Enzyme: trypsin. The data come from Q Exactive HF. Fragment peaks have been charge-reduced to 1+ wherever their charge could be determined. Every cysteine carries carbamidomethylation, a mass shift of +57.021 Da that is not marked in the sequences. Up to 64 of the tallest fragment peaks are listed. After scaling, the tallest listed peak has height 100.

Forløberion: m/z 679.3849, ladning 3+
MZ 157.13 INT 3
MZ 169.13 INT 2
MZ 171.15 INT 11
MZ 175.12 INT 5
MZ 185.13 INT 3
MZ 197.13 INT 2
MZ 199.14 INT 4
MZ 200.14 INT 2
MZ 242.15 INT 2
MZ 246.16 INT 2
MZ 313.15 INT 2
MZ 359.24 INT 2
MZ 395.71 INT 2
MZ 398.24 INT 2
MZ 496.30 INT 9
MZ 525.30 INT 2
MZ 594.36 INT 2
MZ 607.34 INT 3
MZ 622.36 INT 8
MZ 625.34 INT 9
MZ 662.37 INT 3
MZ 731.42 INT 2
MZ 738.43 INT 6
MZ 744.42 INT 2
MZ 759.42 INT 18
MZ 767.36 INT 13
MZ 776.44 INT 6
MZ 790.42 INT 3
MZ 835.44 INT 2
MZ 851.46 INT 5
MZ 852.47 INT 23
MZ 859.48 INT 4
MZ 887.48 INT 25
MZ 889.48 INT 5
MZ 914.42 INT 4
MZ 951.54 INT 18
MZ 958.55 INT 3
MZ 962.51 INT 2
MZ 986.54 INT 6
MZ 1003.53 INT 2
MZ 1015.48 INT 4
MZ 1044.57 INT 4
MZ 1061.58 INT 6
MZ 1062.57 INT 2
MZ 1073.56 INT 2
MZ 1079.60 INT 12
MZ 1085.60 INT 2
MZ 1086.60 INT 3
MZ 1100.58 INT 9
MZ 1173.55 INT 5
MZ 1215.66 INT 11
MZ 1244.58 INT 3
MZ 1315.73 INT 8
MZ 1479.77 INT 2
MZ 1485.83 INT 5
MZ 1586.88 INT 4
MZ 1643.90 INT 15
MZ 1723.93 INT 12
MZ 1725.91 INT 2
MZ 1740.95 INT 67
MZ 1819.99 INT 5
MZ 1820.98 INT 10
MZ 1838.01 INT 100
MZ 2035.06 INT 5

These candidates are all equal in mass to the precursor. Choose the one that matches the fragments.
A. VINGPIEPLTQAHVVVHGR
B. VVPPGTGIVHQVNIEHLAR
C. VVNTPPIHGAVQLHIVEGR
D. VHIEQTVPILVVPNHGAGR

Candidate B, VVPPGTGIVHQVNIEHLAR. Matched b and y ions per candidate: 2 for A, 16 for B, 9 for C and 1 for D.

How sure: almost certain
Peak labels: 175.12 y1+, 246.16 y2+, 359.24 y3+, 496.30 y4+, 625.34 y5+, 738.43 y6+, 852.47 y7+, 951.54 y8+, 1079.60 y9+, 1315.73 y11+, 1485.83 y13+, 1586.88 y14+, 1643.90 y15+, 1740.95 y16+, 1838.01 y17+, 199.14 b2+, 607.34 y5-H2O+, 835.44 y7-NH3+, 1061.58 y9-H2O+, 1062.57 y9-NH3+, 1723.93 y16-NH3+, 1819.99 y17-H2O+, 1820.98 y17-NH3+, 171.15 a2+, 157.13 internal-LA-CO, 169.13 internal-VP-CO, 185.13 internal-LA, 197.13 internal-VP, 313.15 internal-PGTG, 525.30 internal-PGTGIV